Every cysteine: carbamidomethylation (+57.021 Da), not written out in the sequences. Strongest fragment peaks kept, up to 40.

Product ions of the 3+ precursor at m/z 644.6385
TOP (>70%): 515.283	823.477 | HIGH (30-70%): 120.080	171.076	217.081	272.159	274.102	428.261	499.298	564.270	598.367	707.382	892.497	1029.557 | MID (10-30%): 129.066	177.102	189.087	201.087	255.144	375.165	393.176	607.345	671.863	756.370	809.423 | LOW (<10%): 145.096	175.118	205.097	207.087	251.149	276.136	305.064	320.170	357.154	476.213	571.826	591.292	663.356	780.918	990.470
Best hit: TDGFAEAIHS(ph)PQVAGVPR (firm, 99%)
Formula: C81H127N24O29P
Calculated mass: 1930.8938 Da
Error: -0.1 ppm
Share of listed intensity explained: 84%
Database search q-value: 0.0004
Source protein: Nucleoprotein TPR (TPR, P12270)
Neutral mass: 1930.894 Da
Residues the ladder does not order: T1-D2, A5-I8, P11-Q12, G15-P17
Annotation: y1 (175.118), y4 (428.261), y5 (499.298), y6 (598.367), y8 (823.477), y9 (990.470), y10²⁺ (564.270), y14²⁺ (756.370), b2 (217.081), b3 (274.102), y2-NH3 (255.144), y9-H3PO4 (892.497), y10-H3PO4 (1029.557), y10-H3PO4²⁺ (515.283), y11-H3PO4²⁺ (571.826), y12-H3PO4²⁺ (607.345), y13-H3PO4²⁺ (671.863), y14-H3PO4²⁺ (707.382), y15-H3PO4²⁺ (780.918), y16-H3PO4²⁺ (809.423), a2 (189.087), AG internal (129.066), GF-CO internal (177.102), AE internal (201.087), GF internal (205.097), IH internal (251.149), GFA internal (276.136), HS(ph) internal (305.064), immonium F (120.080)

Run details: Material from Homo sapiens was analysed. Enzyme used for proteolysis: trypsin. For these measurements the instrument was Q Exactive Plus.